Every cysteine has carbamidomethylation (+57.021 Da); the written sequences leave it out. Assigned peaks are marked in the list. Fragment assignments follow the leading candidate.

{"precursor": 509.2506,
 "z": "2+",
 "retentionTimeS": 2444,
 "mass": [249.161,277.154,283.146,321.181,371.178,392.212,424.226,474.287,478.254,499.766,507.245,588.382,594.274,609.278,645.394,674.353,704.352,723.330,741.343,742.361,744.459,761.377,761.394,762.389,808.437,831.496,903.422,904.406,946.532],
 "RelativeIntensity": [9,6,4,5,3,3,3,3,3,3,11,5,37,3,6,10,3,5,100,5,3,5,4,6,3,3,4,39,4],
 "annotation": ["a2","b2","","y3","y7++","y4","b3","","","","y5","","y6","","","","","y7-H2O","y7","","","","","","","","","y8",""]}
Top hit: IYFSDASSK, 0.99
Molecular formula: C46H68N10O16; Precursor mass error: +5.1 ppm; Explained intensity: 74%; Backbone bonds with an ion: 6 of 8; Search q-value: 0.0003; Observed mass: 1016.487 Da

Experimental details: Proteins extracted in SDT buffer at 95°C, FASP digestion with trypsin, peptides extracted with formic acid/acetonitrile into PEG-preloaded vials; nanoLC (RSLC, 2-column, 108 min) DDA on timsTOF HT. The enzyme used for digestion was trypsin. Instrument used: timsTOF HT.